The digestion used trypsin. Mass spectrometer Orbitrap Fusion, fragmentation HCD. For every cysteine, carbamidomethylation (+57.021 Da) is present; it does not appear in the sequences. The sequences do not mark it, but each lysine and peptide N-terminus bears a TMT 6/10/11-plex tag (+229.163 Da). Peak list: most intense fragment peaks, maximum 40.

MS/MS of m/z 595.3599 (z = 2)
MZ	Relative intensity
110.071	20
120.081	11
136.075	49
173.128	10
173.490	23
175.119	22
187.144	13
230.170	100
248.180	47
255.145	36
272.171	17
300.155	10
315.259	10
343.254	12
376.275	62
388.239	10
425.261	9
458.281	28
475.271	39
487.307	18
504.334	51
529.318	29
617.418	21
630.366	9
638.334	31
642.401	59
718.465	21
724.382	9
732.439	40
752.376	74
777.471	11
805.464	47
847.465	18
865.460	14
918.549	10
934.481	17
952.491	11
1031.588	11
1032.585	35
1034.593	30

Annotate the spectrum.
y1 175.119
y2 272.171
y6 732.439
y7 847.465
b1 343.254
b2 458.281
b3 529.318
b4 642.401
b5 805.464
b6 918.549
y2-17 255.145
a1 315.259
a5 777.471
int(DAL) 300.155
imm(Y) 136.075
tag ion 230.170

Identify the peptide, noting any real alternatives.
  IDALYLPR (near certain)